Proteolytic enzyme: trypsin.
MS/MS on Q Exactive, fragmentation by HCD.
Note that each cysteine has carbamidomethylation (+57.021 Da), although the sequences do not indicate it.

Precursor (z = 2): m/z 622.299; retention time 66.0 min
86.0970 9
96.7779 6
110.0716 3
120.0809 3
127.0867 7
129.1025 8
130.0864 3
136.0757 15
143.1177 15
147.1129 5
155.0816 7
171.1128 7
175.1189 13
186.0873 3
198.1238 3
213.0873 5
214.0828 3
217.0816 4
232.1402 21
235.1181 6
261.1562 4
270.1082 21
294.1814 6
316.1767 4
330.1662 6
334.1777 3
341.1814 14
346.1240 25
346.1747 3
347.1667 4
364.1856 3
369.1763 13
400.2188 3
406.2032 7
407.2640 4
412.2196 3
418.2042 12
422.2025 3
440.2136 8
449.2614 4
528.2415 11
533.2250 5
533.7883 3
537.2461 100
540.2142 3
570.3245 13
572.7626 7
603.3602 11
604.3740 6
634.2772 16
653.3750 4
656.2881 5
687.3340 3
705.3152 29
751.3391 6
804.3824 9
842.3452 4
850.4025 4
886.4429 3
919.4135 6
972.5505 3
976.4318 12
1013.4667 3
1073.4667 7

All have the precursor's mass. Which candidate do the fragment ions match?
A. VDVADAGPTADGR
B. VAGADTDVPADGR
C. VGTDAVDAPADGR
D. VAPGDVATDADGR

Option D: VAPGDVATDADGR. Matched ions (b and y): 5 for A, 8 for B, 5 for C and 13 for D.

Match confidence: 99%
Fragment annotation: int(PG-CO) = 127.0867, a2 = 143.1177, int(PG) = 155.0816, b2 = 171.1128, y1 = 175.1189, int(TD) = 217.0816, y2 = 232.1402, int(PGD) = 270.1082, y3 = 347.1667, int(PGDV) = 369.1763, a5 = 412.2196, y4 = 418.2042, b5-H2O = 422.2025, b5 = 440.2136, y11-H2O++ = 528.2415, y11++ = 537.2461, y12++ = 572.7626, y6 = 634.2772, y7 = 705.3152, y8 = 804.3824, y9 = 919.4135, y10 = 976.4318